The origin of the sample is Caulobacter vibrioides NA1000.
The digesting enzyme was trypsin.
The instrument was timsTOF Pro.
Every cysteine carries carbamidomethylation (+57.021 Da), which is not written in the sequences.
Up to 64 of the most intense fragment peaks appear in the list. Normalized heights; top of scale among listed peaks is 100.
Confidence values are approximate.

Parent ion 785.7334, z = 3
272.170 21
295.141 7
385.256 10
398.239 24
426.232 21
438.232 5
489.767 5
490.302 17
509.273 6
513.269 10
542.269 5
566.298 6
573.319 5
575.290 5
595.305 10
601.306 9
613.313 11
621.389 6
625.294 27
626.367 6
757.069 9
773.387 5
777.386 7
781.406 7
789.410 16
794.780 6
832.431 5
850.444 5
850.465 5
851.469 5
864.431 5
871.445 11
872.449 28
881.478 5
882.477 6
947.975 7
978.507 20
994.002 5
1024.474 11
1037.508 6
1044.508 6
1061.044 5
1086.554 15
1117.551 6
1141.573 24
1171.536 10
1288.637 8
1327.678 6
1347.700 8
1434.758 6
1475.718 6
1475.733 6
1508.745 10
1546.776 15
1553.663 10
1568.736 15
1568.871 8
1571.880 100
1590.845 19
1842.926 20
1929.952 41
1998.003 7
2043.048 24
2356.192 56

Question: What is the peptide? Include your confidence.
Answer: SPGAISTPVAWFYGANDHVIPR (prob. 99%)

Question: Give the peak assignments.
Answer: y2 = 272.17, y3 = 385.26, y5 = 621.39, y7 = 850.44, y9 = 978.51, y9^2 = 489.77, y10 = 1141.57, y11 = 1288.64, y13^2 = 773.39, y15^2 = 871.45, y16 = 1842.93, y17 = 1929.95, y18 = 2043.05, b5 = 426.23, b6 = 513.27, b10 = 881.48, y7-H2O = 832.43, b4-H2O = 295.14, a5 = 398.24

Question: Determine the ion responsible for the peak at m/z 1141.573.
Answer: The peak at m/z 1141.573 belongs to y10, i.e. the last 10 residues (YGANDHVIPR), charge 1+.

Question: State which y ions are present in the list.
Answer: y2, y3, y5, y7, y9, y10, y11, y13, y15, y16, y17 and y18.

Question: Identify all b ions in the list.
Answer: b5, b6 and b10.

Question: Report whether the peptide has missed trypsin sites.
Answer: No.